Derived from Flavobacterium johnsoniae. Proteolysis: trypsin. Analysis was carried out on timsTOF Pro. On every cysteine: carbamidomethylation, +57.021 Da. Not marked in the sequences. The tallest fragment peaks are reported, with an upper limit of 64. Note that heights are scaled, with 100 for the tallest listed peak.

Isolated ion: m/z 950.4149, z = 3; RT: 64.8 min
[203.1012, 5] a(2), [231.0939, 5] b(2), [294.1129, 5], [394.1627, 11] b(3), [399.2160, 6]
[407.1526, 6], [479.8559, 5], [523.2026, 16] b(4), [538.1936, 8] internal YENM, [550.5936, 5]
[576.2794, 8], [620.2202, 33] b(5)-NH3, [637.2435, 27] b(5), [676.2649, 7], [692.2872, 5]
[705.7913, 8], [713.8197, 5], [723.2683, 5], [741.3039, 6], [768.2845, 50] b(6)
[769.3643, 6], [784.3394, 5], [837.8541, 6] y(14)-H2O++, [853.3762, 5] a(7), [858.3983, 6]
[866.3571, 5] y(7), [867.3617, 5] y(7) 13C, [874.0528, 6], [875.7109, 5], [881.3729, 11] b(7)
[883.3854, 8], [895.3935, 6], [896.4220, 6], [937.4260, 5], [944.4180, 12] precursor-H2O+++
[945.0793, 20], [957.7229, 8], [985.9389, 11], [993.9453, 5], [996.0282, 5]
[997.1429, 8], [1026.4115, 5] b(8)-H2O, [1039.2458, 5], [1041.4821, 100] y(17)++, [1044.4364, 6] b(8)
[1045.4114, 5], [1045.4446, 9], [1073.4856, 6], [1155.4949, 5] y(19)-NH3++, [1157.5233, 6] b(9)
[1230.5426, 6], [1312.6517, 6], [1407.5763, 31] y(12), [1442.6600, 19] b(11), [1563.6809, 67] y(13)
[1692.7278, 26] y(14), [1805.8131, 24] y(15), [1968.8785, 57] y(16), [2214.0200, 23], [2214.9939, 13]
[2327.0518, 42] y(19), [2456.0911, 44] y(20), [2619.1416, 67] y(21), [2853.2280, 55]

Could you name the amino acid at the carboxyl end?
K, lysine.

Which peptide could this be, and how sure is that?
1) TEYENMLYLERPGCNLCMGNQEK 99%

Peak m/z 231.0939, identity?
You are looking at b(2) at m/z 231.0939, which corresponds to the first 2 residues (TE), charge 1+.

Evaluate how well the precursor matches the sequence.
Error -2.1 ppm vs. calculated m/z 950.4169.

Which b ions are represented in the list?
b2, b3, b4, b5, b6, b7, b8, b9 and b11.